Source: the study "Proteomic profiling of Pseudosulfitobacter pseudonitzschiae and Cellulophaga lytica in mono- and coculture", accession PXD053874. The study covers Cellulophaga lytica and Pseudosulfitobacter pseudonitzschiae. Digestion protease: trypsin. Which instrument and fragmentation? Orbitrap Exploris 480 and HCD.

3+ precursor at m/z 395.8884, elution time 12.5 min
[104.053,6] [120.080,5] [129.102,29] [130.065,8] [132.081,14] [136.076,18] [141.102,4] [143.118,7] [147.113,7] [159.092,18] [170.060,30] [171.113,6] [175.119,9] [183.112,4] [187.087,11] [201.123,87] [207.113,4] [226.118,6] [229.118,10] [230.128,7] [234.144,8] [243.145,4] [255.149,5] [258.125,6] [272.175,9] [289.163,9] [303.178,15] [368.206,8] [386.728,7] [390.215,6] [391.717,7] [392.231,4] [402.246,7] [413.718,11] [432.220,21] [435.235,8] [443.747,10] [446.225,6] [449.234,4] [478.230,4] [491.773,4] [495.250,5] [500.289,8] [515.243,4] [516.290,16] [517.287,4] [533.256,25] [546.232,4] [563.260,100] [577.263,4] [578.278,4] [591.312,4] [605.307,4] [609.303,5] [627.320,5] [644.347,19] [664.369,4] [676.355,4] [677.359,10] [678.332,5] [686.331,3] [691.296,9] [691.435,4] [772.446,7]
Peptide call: WINKQNINR 99%
PTMs: none | Formula: C52H84N18O14 | Bonds covered: 8 of 8 | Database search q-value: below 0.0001 | Protein match: Endolytic murein transglycosylase (mltG, F0REP8) | Position in protein: 339-347 | Observed mass: 1184.643 Da
Peaks accounted for: y1 175.119; y2 289.163; y3 402.246; y4 516.290; y5 644.347; y6 772.446; y6^2 386.728; y7^2 443.747; y8^2 500.289; y5-17 627.320; y7-17^2 435.235; y8-17^2 491.773; a2 272.175; precursor-17^3 390.215; imm. W 159.092